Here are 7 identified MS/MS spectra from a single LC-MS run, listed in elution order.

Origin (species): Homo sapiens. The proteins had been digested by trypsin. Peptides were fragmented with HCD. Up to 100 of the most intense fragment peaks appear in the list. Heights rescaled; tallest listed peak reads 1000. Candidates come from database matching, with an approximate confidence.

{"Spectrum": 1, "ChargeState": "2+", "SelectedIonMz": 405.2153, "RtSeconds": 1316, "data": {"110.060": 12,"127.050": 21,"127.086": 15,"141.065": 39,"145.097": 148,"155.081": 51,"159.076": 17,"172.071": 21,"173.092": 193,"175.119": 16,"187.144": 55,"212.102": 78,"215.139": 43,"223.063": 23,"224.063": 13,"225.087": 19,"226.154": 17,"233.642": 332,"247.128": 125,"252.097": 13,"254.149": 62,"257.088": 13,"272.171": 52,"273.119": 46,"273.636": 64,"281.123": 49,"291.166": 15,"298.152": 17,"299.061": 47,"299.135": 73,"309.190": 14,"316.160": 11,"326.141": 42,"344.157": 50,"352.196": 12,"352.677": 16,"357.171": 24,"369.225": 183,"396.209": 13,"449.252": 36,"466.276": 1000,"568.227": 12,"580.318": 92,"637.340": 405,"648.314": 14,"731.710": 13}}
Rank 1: ATGNPPPR 99%
Protein: Leucine-rich repeats and immunoglobulin-like domains protein 1 (LRIG1, Q96JA1); Position in protein: 716-723; Residues the ladder does not order: A1-T2
Ions assigned: 141.07 = int. TG-18, 145.10 = a2, 155.08 = b2-18, 159.08 = int. TG, 172.07 = int. GN, 173.09 = b2, 175.12 = y1, 212.10 = b3-18, 233.64 = y4^2, 272.17 = y2, 273.12 = int. TGN, 316.16 = a4, 344.16 = b4, 352.20 = y3-17, 369.23 = y3, 396.21 = p-18^2, 449.25 = y4-17, 466.28 = y4, 580.32 = y5, 637.34 = y6

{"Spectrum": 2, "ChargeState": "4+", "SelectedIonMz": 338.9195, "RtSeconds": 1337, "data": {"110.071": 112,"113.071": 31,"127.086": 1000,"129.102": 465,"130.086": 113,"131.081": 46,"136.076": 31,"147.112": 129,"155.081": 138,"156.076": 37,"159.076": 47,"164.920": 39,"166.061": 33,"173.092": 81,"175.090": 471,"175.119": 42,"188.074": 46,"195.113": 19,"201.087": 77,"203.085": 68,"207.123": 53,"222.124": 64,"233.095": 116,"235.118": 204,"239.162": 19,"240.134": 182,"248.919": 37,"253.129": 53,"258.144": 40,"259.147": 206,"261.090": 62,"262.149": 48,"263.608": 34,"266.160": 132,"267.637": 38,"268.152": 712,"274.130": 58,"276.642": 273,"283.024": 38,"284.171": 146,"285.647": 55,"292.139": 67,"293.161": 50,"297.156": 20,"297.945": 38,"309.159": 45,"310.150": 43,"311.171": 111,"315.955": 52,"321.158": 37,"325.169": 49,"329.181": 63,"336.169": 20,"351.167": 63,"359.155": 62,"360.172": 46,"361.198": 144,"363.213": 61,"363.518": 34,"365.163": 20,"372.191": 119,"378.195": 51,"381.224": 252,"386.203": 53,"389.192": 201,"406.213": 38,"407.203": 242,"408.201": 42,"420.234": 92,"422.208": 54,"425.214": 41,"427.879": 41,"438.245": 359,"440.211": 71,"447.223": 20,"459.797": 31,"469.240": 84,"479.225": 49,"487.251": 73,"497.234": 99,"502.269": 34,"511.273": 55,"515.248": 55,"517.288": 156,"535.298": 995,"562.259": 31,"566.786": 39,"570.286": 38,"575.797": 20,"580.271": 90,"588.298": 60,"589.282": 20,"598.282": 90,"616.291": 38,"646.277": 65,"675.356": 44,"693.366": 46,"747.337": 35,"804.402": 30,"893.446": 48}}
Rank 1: AMEKAEGTPGPHK 99%
Protein: Leucine-rich repeats and immunoglobulin-like domains protein 1 (LRIG1, Q96JA1); Position in protein: 910-922; Residues the ladder does not order: A5-E6, G7-T8
Ions assigned: 110.07 = H immonium, 129.10 = y1-18, 130.09 = y1-17, 147.11 = y1, 175.09 = a2, 203.09 = b2, 266.16 = y2-18, 268.15 = y5^2, 284.17 = y2, 292.14 = int. GPH, 311.17 = int. EKA-18, 329.18 = int. EKA, 359.16 = int. AEGT, 363.21 = y3-18, 381.22 = y3, 386.20 = int. KAEG, 389.19 = int. PGPH, 420.23 = y4-18, 427.88 = y12^3, 438.25 = y4, 447.22 = y9^2, 502.27 = y10-18^2, 511.27 = y10^2, 535.30 = y5, 566.79 = y11-18^2, 575.80 = y11^2, 675.36 = y7-18, 693.37 = y7, 804.40 = y8-18, 893.45 = y9

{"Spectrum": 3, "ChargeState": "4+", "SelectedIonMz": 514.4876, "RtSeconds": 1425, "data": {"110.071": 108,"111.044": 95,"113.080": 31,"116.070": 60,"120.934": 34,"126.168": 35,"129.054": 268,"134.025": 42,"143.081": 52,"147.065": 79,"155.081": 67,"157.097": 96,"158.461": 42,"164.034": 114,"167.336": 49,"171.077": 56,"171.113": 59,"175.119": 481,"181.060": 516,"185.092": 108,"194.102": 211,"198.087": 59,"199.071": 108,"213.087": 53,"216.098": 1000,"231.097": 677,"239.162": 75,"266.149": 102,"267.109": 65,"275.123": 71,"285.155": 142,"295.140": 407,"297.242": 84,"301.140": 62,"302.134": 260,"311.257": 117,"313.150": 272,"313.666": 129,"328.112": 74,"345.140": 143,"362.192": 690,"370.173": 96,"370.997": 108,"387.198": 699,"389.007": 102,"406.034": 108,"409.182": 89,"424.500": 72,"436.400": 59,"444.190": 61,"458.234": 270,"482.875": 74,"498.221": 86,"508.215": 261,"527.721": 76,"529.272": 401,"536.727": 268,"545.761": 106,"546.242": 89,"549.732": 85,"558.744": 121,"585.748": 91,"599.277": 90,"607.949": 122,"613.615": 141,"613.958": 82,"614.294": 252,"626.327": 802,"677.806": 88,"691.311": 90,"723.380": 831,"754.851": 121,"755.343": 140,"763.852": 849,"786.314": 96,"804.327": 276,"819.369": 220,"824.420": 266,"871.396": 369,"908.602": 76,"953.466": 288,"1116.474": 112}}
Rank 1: SQPSQPSDHHETPPAAPDR selected as M+1 90%
Protein: Neural cell adhesion molecule L1-like protein (CHL1, O00533); Position in protein: 695-713; Residues the ladder does not order: S1-Q2, S4-Q5, P6-D8, P17-D18
Ions assigned: 110.07 = H immonium, 143.08 = int. AA, 157.10 = int. PS-28, 175.12 = y1, 185.09 = int. PS, 194.10 = y3^2, 198.09 = b2-18, 199.07 = b2-17, 213.09 = int. PD, 216.10 = b2, 231.10 = int. ET, 266.15 = int. PPA, 267.11 = int. HE, 275.12 = int. HH, 285.16 = a3, 295.14 = b3-18, 313.15 = b3, 313.67 = y6^2, 362.19 = y7^2, 370.17 = y3-17, 387.20 = y3, 458.23 = y4, 529.27 = y5, 545.76 = y10^2, 613.62 = y17^3, 614.29 = y11^2, 626.33 = y6, 723.38 = y7, 754.85 = y14-18^2, 755.34 = y14-17^2, 763.85 = y14^2, 819.37 = y15-17^2, 824.42 = y8, 871.40 = y16^2, 953.47 = y9

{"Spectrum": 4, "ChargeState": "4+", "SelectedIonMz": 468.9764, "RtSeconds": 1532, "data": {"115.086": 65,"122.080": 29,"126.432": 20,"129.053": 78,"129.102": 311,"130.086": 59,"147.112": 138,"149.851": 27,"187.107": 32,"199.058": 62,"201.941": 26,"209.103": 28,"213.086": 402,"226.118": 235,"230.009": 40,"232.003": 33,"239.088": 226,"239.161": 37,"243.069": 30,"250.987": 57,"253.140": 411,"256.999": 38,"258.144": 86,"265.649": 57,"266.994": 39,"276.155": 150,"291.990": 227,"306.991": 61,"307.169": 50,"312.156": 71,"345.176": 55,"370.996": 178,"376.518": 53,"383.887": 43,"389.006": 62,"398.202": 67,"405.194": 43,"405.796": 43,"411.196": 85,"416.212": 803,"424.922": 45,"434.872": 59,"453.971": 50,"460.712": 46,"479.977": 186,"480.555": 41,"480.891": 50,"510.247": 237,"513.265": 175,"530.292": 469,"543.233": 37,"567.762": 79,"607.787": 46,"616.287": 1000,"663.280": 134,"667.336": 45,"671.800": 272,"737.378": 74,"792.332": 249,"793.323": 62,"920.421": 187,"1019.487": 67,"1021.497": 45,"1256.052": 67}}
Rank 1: KTDAPQPDVKEEEEEK selected as M+1 90%
Protein: Calnexin (CANX, P27824); Position in protein: 516-531; Residues the ladder does not order: K1-D3
Ions assigned: 129.10 = y1-18, 130.09 = y1-17, 147.11 = y1, 213.09 = int. PD, 226.12 = int. PQ, 258.14 = y2-18, 276.16 = y2, 312.16 = int. PDV, 345.18 = b3, 398.20 = b4-18, 405.19 = y3, 411.20 = y10^3, 416.21 = b4, 460.71 = y7^2, 510.25 = y8^2, 513.27 = b5, 567.76 = y9^2, 616.29 = y10^2, 663.28 = y5, 671.80 = y11-17^2, 792.33 = y6, 920.42 = y7, 1019.49 = y8

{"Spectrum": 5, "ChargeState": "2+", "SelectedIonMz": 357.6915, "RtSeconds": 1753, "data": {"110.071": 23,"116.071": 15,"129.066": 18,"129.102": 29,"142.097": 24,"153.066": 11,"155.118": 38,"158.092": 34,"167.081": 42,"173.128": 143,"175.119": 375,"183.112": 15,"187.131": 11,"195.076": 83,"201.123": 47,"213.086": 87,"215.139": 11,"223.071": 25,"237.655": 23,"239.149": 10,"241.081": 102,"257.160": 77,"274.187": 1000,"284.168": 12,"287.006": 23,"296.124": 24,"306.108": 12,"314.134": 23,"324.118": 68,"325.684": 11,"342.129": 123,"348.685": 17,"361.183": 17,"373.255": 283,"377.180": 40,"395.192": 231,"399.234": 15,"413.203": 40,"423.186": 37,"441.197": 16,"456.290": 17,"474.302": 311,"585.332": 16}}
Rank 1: (-17.03)-QETVVR 95%
Protein: Leucine-rich repeats and immunoglobulin-like domains protein 1 (LRIG1, Q96JA1); Position in protein: 853-858; Residues the ladder does not order: Q1-E2
Ions assigned: 158.09 = y1-17, 173.13 = int. TV-28, 175.12 = y1, 183.11 = int. TV-18, 201.12 = int. TV, 213.09 = a2, 223.07 = b2-18, 237.66 = y4^2, 241.08 = b2, 257.16 = y2-17, 274.19 = y2, 314.13 = a3, 324.12 = b3-18, 342.13 = b3, 348.69 = p-18^2, 373.26 = y3, 413.20 = a4, 423.19 = b4-18, 441.20 = b4, 456.29 = y4-18, 474.30 = y4, 585.33 = y5-18

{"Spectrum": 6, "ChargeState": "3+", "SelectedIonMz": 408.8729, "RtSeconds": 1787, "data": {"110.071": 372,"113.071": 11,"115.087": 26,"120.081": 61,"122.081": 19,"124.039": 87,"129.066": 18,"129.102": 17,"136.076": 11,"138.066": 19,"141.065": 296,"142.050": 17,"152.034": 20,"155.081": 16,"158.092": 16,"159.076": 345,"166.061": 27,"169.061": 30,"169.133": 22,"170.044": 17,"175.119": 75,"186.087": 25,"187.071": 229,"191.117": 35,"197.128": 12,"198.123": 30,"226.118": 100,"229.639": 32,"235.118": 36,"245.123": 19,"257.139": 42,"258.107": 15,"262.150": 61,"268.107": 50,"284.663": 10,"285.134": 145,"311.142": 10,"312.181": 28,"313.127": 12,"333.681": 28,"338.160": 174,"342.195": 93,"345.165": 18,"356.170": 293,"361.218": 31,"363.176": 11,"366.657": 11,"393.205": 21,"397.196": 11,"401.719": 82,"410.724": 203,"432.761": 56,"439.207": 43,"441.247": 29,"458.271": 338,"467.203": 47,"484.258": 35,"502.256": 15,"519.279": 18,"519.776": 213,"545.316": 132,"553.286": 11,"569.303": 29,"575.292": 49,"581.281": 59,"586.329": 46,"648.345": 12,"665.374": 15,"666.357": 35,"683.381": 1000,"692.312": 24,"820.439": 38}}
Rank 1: GQ(+0.98)AFHPQPVSR 99%
Protein: Leucine-rich repeats and immunoglobulin-like domains protein 1 (LRIG1, Q96JA1); Position in protein: 944-954; Residues the ladder does not order: G1-Q2
Ions assigned: 110.07 = H immonium, 120.08 = F immonium, 158.09 = y1-17, 159.08 = a2, 169.06 = b2-18, 169.13 = int. PV-28, 170.04 = b2-17, 175.12 = y1, 187.07 = b2, 197.13 = int. PV, 198.12 = int. PQ-28, 226.12 = int. PQ, 229.64 = y4^2, 235.12 = int. HP, 245.12 = y2-17, 257.14 = int. FH-28, 258.11 = b3, 262.15 = y2, 284.66 = y5-18^2, 285.13 = int. FH, 311.14 = b6-18^2, 333.68 = y6-17^2, 342.20 = y6^2, 356.17 = int. AFH, 361.22 = y3, 363.18 = int. HPQ, 401.72 = y7-18^2, 410.72 = y7^2, 441.25 = y4-17, 458.27 = y4, 484.26 = y8^2, 519.78 = y9^2, 569.30 = y5-17, 575.29 = y10-18^2, 586.33 = y5, 665.37 = y6-18, 666.36 = y6-17, 683.38 = y6, 820.44 = y7

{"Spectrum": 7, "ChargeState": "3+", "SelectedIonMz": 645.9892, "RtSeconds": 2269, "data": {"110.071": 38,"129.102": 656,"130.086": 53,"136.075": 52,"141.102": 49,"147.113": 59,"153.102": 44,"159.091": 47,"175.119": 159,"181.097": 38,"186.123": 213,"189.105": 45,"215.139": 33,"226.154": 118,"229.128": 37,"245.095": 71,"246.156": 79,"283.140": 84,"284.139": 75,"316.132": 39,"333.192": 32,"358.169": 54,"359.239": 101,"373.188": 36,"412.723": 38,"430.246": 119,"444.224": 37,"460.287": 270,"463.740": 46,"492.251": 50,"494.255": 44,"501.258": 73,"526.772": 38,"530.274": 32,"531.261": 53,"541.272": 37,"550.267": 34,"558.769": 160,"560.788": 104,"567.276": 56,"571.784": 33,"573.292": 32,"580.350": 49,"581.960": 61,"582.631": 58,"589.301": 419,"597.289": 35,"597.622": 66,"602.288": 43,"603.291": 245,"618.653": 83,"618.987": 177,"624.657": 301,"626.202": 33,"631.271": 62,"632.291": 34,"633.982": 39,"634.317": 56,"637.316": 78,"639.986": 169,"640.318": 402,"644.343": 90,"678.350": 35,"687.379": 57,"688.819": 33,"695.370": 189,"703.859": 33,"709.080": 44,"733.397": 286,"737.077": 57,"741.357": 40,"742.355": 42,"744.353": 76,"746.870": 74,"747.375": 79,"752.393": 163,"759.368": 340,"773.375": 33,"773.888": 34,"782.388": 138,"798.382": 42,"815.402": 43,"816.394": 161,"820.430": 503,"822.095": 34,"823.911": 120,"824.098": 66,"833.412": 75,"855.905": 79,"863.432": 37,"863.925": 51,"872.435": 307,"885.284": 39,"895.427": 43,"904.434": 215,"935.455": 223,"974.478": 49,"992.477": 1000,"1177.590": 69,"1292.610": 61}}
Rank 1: KPM(+15.99)ASLDGKGDSSWTLAR 99%
Protein: Leucine-rich repeats and immunoglobulin-like domains protein 1 (LRIG1, Q96JA1); Position in protein: 1010-1027; Residues the ladder does not order: S13-W14
Ions assigned: 159.09 = W immonium, 175.12 = y1, 186.12 = int. GK, 215.14 = int. TL, 226.15 = b2, 229.13 = y2-17, 245.10 = int. PM(+15.99), 246.16 = y2, 316.13 = int. PM(+15.99)A, 358.17 = int. DGKG, 359.24 = y3, 373.19 = b3, 444.22 = b4, 460.29 = y4, 463.74 = b9-18^2, 492.25 = b10-18^2, 501.26 = b10^2, 531.26 = b5, 558.77 = b11^2, 560.79 = y10^2, 589.30 = y11^2, 602.29 = b12^2, 603.29 = y17^3, 624.66 = p-64^3, 631.27 = int. PM(+15.99)ASLD, 639.99 = p-18^3, 640.32 = p-17^3, 644.34 = b6, 695.37 = b7-64, 733.40 = y6, 741.36 = b7-18, 746.87 = y14^2, 747.38 = y14^2 13C, 752.39 = b8-64, 759.37 = b7, 782.39 = y15^2, 798.38 = b8-18, 816.39 = b8, 820.43 = y7, 823.91 = y16-64^2, 855.91 = y16^2, 872.44 = y17-64^2, 895.43 = y17-18^2, 904.43 = y17^2, 935.46 = y8, 992.48 = y9, 1177.59 = y11, 1292.61 = y12